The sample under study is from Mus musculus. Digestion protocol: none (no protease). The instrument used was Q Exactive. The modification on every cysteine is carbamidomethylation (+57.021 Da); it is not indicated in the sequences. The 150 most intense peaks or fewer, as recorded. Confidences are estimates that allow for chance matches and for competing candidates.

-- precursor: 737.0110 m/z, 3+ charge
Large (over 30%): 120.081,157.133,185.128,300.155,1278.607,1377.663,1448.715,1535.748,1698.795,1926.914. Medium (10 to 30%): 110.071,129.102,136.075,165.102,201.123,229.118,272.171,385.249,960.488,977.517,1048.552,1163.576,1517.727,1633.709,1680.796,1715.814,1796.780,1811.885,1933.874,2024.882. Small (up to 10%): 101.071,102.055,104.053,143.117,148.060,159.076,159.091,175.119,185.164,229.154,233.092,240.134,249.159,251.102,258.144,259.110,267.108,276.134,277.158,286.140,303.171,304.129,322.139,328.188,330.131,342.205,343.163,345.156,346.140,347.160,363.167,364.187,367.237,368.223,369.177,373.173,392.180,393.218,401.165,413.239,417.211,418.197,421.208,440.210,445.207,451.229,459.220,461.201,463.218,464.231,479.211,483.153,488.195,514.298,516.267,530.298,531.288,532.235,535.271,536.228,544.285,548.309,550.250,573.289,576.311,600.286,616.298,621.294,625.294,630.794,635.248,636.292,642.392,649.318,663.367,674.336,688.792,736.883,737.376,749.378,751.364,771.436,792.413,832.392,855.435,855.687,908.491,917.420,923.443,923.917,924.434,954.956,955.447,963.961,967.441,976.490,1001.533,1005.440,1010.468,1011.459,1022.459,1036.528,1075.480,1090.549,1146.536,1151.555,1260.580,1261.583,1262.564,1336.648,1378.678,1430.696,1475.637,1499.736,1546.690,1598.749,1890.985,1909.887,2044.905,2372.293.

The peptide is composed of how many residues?
19 residues.

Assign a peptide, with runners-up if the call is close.
- FQSMTDYGKDLMEKAKTSE, secure, 99%

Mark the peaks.
101.071 -> imm Q, 102.055 -> imm E, 104.053 -> imm M, 120.081 -> imm F, 136.075 -> imm Y, 148.060 -> y1, 259.110 -> b2-17, 276.134 -> b2, 345.156 -> b3-18, 346.140 -> b3-17, 363.167 -> b3, 464.231 -> y4, 535.271 -> y5, 663.367 -> y6, 792.413 -> y7, 923.443 -> y8, 923.917 -> y16^2+, 967.441 -> y17^2+, 1022.459 -> b18-18^2+, 1036.528 -> y9, 1151.555 -> y10, 1499.736 -> y13, 1698.795 -> y15-17, 1715.814 -> y15, 1933.874 -> y17, 2044.905 -> b18-17

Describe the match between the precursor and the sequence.
theoretical_mz=737.0099; error=+1.5 ppm.